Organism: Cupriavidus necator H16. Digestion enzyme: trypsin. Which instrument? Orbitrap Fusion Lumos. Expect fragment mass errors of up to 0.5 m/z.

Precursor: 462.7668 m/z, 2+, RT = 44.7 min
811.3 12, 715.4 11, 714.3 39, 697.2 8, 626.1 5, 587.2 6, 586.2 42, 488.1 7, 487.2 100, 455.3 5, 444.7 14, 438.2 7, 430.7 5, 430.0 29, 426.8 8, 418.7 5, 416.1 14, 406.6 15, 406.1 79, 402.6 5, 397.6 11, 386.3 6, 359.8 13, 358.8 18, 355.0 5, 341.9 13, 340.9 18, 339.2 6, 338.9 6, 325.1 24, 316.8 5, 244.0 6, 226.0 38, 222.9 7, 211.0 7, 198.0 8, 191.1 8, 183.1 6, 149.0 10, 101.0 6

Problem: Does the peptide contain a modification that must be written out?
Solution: No.

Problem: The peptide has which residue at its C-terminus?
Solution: The residue is arginine (R).

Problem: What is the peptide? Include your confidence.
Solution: IPQVPAGSR, probability 0.99

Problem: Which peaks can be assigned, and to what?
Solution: 183.1 = a2, 211.0 = b2, 339.2 = b3, 406.1 = y8++, 438.2 = b4, 487.2 = y5, 488.1 = y5 isotope, 586.2 = y6, 587.2 = y6 isotope, 697.2 = y7-NH3, 714.3 = y7, 715.4 = y7 isotope, 811.3 = y8

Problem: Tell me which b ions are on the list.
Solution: b2, b3 and b4.